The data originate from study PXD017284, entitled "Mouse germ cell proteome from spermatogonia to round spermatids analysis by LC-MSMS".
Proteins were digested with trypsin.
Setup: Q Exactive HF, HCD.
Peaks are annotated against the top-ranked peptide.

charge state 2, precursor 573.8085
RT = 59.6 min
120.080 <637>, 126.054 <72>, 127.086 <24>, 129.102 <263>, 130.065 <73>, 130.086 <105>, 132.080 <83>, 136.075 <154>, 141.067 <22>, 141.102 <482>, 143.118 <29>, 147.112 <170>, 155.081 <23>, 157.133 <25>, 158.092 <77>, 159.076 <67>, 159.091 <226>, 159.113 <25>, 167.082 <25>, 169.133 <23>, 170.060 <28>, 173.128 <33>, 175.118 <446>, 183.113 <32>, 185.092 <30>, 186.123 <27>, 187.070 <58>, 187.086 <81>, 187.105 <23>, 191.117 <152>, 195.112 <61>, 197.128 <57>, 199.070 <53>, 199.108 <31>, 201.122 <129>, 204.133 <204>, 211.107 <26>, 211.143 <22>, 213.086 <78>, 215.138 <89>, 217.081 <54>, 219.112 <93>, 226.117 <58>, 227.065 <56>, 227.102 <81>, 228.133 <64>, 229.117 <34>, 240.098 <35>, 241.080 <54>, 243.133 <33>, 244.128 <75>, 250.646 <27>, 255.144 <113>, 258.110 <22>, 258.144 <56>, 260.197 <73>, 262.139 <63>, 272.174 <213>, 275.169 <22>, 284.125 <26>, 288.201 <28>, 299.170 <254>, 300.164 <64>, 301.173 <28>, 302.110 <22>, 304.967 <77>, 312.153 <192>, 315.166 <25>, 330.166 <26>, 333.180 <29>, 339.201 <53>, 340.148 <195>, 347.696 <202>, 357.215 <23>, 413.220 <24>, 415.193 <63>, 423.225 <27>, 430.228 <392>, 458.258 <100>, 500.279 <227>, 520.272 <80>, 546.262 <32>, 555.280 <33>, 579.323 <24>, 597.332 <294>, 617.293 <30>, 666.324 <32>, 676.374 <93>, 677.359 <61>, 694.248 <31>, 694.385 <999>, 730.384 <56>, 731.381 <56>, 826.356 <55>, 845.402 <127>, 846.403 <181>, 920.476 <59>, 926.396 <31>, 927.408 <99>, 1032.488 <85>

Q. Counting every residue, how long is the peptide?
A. The peptide is 10 residues long.

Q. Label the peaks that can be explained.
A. 694.385 -> y6, 175.118 -> y1, 597.332 -> y5, 299.170 -> y5(2+), 500.279 -> y4, 347.696 -> y6(2+), 340.148 -> b3, 312.153 -> a3, 676.374 -> y6-H2O, 520.272 -> internal PPPID, 213.086 -> a2, 158.092 -> y1-NH3, 677.359 -> y6-NH3, 241.080 -> b2, 579.323 -> y5-H2O

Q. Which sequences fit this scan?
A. [Gln->pyro-Glu]-QEVLPPPIDR
Certainty: 99%
Close rivals: none close

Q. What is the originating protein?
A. RNA-binding motif protein, Y chromosome, family 9 (Rbmyf9, Q60990), residues 326 to 335 (shared; other genes: 4).

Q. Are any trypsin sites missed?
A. No, none.

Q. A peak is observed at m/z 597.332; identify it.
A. m/z 597.332 corresponds to y5, i.e. the last 5 residues (PPIDR), charge 1+.

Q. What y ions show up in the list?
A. y1, y4, y5 and y6.